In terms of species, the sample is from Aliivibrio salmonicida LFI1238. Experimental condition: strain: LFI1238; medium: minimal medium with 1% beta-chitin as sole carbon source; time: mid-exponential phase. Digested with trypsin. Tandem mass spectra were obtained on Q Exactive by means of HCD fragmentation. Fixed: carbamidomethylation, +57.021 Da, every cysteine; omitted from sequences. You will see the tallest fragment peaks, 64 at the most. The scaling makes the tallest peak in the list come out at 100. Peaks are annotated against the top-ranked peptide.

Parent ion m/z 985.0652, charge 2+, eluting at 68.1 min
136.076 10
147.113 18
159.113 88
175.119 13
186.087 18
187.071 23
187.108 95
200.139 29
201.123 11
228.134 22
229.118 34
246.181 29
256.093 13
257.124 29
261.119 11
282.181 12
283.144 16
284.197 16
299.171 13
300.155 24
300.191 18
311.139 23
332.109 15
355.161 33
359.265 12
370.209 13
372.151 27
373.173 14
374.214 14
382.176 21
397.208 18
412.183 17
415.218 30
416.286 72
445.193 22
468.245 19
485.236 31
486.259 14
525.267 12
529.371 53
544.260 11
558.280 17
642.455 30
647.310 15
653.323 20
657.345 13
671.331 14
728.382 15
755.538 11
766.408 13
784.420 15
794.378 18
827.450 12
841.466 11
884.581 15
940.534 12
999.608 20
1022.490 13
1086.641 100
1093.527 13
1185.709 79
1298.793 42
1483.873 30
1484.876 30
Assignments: 147.113 is y1; 246.181 is y2; 359.265 is y3; 416.286 is y4; 529.371 is y5; 642.455 is y6; 755.538 is y7; 884.581 is y8; 999.608 is y9; 1086.641 is y10; 1185.709 is y11; 1298.793 is y12; 1483.873 is y14; 187.108 is b2; 300.191 is b3; 415.218 is b4; 486.259 is b5; 671.331 is b7; 784.420 is b8; 282.181 is b3-H2O; 397.208 is b4-H2O; 468.245 is b5-H2O; 525.267 is b6-H2O; 653.323 is b7-H2O; 766.408 is b8-H2O; 159.113 is a2; 186.087 is internal-GQ; 187.071 is internal-DA; 201.123 is internal-ID-CO; 229.118 is internal-ID; 257.124 is internal-AGQ; 284.197 is internal-ILG; 299.171 is internal-GQL; 300.155 is internal-IDA; 332.109 is internal-SDE; 370.209 is internal-AGQL; 372.151 is internal-DAGQ; 445.193 is internal-SDEI; 1484.876 is y14 isotope
Suggested sequence: SVIDAGQLVSDEIILGLVK [0.99]
Modified residues: none
Precursor mass error: +0.8 ppm
Intensity explained: 73%
Bond coverage: 16 of 18
Protein match: Adenylate kinase (adk, B6EHK0)
Location: 52-70
Protein's organism: Aliivibrio salmonicida
Measured neutral mass: 1968.116 Da
Stretches of unproven order: S1-V2, G6-Q7